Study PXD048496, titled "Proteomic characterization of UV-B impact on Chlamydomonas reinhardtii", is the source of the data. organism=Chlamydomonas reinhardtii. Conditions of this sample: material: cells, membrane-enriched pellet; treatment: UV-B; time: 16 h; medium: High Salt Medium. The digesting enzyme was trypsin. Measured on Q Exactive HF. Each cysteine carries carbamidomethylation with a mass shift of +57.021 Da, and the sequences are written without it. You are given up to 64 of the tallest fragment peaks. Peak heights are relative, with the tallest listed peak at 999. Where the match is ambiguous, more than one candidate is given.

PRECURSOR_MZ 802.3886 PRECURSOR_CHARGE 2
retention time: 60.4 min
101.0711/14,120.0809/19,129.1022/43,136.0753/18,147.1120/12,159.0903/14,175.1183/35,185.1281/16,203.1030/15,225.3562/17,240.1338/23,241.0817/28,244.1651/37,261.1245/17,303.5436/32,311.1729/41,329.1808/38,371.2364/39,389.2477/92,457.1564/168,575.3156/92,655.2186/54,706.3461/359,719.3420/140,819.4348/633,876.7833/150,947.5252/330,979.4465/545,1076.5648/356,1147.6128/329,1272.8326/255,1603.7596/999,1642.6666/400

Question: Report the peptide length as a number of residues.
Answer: A total of 14 residues.

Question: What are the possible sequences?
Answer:
1. [Gln->pyro-Glu]-QSEEAEKLMADTLR	very strong, 99%

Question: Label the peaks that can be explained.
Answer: [(101.0711, "immonium Q"), (175.1183, "y1"), (329.1808, "int AEK"), (371.2364, "y3-H2O"), (389.2477, "y3"), (457.1564, "b4"), (575.3156, "y5"), (706.3461, "y6"), (819.4348, "y7"), (947.5252, "y8"), (1076.5648, "y9"), (1147.6128, "y10"), (1603.7596, "precursor")]

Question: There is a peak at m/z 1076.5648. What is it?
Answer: The m/z 1076.5648 peak is y9, meaning the last 9 residues (EKLMADTLR), charge 1+.

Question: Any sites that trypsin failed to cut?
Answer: 1 left uncut: after K7.

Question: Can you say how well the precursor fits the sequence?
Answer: The m/z calculates to 802.3852, so the error is +4.2 ppm.

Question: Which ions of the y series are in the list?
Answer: y1, y3, y5, y6, y7, y8, y9 and y10.